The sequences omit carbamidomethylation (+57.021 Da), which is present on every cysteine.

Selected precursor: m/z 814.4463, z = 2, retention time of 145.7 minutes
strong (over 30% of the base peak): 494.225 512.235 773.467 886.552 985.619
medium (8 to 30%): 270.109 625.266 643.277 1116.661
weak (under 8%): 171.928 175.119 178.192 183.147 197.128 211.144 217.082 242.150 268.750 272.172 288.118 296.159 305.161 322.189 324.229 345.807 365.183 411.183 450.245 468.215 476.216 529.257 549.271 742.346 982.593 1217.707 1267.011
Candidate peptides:
1. (-17.03)-QLADTMVLPIIQFR	0.99
Molecular formula: C75H122N18O20S | Calculated mass: 1626.8803 Da | Intensity explained: 91% | Bonds covered: 9 of 13 | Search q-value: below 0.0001 | From protein: DCC-interacting protein 13-beta (APPL2, Q8NEU8) | Location: 106-119 | Organism: Homo sapiens | Precursor neutral mass: 1626.878 Da | Order not shown by the fragments: Q1-A3, P9-I11
Identified fragments:
m/z 175.119: y1
m/z 322.189: y2
m/z 450.245: y3
m/z 773.467: y6
m/z 886.552: y7
m/z 985.619: y8
m/z 1116.661: y9
m/z 1217.707: y10
m/z 296.159: b3
m/z 411.183: b4
m/z 512.235: b5
m/z 643.277: b6
m/z 742.346: b7
m/z 305.161: y2-17
m/z 494.225: b5-18
m/z 625.266: b6-18
m/z 197.128: a2
m/z 183.147: int. LP-28
m/z 211.144: int. LP
m/z 217.082: int. DT
m/z 242.150: int. IQ
m/z 270.109: int. ADT-18
m/z 288.118: int. ADT
m/z 324.229: int. LPI

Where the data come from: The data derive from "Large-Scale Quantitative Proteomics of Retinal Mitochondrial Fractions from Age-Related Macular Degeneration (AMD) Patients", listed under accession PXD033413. The sample analysed here came from Homo sapiens. Conditions of this sample: material: retinal pigment epithelium, organelle-enriched fraction; clinical group: early AMD (Minnesota Grading System stage 2). Enzyme: trypsin. Acquisition was done on Orbitrap Fusion Lumos.